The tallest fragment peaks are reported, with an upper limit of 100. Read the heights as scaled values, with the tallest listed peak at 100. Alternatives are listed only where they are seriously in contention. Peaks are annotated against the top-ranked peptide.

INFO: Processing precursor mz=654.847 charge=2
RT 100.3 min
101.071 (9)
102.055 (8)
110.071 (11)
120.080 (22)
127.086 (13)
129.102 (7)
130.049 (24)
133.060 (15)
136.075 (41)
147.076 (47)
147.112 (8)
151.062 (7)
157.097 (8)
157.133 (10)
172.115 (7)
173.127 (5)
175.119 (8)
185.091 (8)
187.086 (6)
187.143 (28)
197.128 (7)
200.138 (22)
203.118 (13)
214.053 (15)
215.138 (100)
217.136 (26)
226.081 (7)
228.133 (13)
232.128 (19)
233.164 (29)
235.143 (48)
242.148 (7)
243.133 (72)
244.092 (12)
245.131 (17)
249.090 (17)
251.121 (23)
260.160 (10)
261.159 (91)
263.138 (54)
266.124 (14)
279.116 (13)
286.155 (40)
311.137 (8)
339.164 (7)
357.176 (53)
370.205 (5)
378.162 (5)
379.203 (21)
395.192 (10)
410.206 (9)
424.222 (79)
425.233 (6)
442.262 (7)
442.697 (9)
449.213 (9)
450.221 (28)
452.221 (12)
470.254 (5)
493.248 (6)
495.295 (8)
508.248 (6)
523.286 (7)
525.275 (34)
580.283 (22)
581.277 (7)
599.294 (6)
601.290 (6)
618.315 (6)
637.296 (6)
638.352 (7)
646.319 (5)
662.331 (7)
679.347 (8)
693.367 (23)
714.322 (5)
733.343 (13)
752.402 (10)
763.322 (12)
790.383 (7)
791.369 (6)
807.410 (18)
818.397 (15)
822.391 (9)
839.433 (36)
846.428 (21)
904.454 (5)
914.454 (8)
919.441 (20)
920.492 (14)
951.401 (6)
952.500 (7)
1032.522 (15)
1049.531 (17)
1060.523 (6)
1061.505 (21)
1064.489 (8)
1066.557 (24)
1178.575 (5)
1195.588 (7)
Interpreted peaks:
y(1) 147.076
y(2) 260.160
y(4) 525.275
y(5) 638.352
y(6) 752.402
y(7) 839.433
y(9) 1066.557
b(2) 243.133
b(3) 357.176
b(4) 470.254
b(9) 1049.531
y(1)-NH3 130.049
y(2)-H2O 242.148
y(3)-H2O 370.205
y(4)-NH3 508.248
y(10)-NH3 1178.575
b(3)-H2O 339.164
b(8)-NH3 904.454
a(2) 215.138
a(4) 442.262
int(SNLH) 452.221
int(NLHQ) 493.248
immonium Q 101.071
immonium E 102.055
immonium H 110.071
Best candidate: IENLSNLHQLQ
P(correct): 99%
Formula: C56H93N17O19; Calculated monoisotopic mass: 1307.6834 Da; Source protein: Protein phosphatase 1 regulatory subunit 7 (PPP1R7, Q15435); Precursor neutral mass: 1307.679 Da

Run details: This one is from Homo sapiens. Recorded for this sample: material: colorectal tissue, microdissected cells (FFPE); clinical group: cancer. Peptide fragmentation: HCD.